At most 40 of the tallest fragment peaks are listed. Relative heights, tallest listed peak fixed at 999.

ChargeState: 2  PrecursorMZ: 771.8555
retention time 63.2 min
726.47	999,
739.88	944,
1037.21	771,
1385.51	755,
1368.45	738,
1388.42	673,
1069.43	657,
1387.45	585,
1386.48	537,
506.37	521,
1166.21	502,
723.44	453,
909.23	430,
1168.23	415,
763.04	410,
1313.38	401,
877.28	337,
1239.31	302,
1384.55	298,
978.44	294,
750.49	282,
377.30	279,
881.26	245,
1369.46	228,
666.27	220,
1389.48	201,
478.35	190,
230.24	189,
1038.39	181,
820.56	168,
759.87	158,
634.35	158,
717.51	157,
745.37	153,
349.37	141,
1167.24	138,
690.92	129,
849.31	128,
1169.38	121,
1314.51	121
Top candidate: (tmt)-FEC(cam)GWC(cam)VAER
Probability correct: 0.99
Modifications: a TMT 6/10/11-plex tag on the N-terminus, carbamidomethylation on C3 and carbamidomethylation on C6
Formula: C64[13C]4H100N17[15N]O19S2
Explained intensity: 52%
Cleavages seen: 9 of 9
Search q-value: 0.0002
From protein: Plexin-A1 (PLXNA1, Q9UIW2)
Species: Homo sapiens
Fragment annotation: a1 (349.37), b1 (377.30), a2 (478.35), b2 (506.37), y5 (634.35), b3 (666.27), b4 (723.44), precursor-18(2+) (763.04), y6 (820.56), y7 (877.28), a5 (881.26), b5 (909.23), y8 (1037.21), y8 13C (1038.39), b6 (1069.43), y9 (1166.21), y9 13C (1167.24), b7 (1168.23), b7 13C (1169.38), b8 (1239.31), b9 (1368.45), b9 13C (1369.46)

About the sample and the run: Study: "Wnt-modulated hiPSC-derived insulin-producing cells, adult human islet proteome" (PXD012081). Source species: Homo sapiens. Experimental condition: run type: fraction series; material: hiPSC-derived pancreatic endocrine cells and adult pancreatic islets (mixed in TMT pool); extract: basic pH reversed-phase peptide fraction. The digestion used trypsin. Fragmentation by CID; spectra measured on Orbitrap Fusion. Expect fragment mass errors of up to 0.5 m/z.